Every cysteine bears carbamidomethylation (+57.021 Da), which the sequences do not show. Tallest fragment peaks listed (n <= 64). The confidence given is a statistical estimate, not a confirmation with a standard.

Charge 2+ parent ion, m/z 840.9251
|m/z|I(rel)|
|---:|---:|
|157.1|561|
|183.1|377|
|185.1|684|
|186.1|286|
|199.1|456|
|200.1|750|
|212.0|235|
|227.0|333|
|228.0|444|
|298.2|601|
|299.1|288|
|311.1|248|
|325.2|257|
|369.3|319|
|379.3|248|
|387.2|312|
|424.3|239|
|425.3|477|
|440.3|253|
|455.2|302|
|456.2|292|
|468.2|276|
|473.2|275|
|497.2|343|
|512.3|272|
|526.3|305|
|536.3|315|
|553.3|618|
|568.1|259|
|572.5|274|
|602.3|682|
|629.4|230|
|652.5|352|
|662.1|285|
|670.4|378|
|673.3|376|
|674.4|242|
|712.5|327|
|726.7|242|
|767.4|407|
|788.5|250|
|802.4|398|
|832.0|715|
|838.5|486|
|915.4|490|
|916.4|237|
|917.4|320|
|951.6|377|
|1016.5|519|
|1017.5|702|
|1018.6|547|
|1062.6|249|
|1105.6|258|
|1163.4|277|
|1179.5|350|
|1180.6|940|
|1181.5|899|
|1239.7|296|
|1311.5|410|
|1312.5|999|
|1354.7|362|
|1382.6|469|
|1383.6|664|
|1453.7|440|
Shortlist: {"QVVDCQLADVNNIGK[+8.0142]": "confident, 99%"}
Modified residues: a heavy SILAC label on K15 | Molecular formula: C63[13C]6H117N19[15N]2O25S | Mass error: -2.1 ppm | Bond coverage: 10 of 14 | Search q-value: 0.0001 | Protein's organism: Homo sapiens | Precursor neutral mass: 1679.836 Da | Order taken from the database: Q1-V2, I13-K15
Peak assignments: 200.1 -> a2 | 228.0 -> b2 | 325.2 -> y3 | 424.3 -> b4-H2O | 553.3 -> y5 | 602.3 -> b5 | 652.5 -> y6 | 767.4 -> y7 | 832.0 -> precursor-H2O++ | 838.5 -> y8 | 951.6 -> y9 | 1062.6 -> y10-NH3 | 1239.7 -> y11 | 1354.7 -> y12 | 1453.7 -> y13

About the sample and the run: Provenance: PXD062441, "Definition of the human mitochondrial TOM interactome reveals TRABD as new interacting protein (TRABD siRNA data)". Species sampled: Homo sapiens. Digestion was done with trypsin. Instrument: Orbitrap Ascend; fragmentation: HCD. Fragment tolerance: 0.5 m/z.